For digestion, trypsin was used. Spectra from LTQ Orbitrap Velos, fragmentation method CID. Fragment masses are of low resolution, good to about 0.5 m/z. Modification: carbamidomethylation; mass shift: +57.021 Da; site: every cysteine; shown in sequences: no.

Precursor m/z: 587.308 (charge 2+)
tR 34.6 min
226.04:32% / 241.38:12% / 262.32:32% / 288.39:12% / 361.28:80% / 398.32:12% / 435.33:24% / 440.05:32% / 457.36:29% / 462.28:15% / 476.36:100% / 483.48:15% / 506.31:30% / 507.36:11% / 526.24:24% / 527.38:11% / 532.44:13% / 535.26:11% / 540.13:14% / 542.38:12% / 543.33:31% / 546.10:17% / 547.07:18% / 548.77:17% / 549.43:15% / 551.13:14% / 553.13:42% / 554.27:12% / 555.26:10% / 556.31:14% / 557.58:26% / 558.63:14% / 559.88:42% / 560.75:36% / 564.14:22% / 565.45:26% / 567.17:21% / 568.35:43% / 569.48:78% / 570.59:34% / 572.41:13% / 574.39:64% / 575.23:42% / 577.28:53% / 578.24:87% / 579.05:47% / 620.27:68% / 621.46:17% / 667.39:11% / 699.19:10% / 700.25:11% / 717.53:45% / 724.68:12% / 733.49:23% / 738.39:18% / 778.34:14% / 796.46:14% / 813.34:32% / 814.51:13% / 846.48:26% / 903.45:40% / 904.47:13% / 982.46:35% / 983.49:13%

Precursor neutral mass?
The expression (m/z − 1.00728) × 2 evaluates to 1172.601 Da.

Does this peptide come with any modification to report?
None.

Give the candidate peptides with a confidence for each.
1. RNGEQLDVSR [high]

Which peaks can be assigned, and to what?
- y2, 262.32
- y3, 361.28
- b4, 457.36
- y4, 476.36
- y5-NH3, 572.41
- precursor-H2O++, 578.24
- y6, 717.53
- b7-NH3, 796.46
- b7, 813.34
- b7 iso1, 814.51
- y7, 846.48
- y8, 903.45
- y8 iso1, 904.47

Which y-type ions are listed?
y2, y3, y4, y6, y7 and y8.

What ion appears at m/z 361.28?
The ion observed at m/z 361.28 is y3. It represents the last 3 residues (VSR), charge 1+.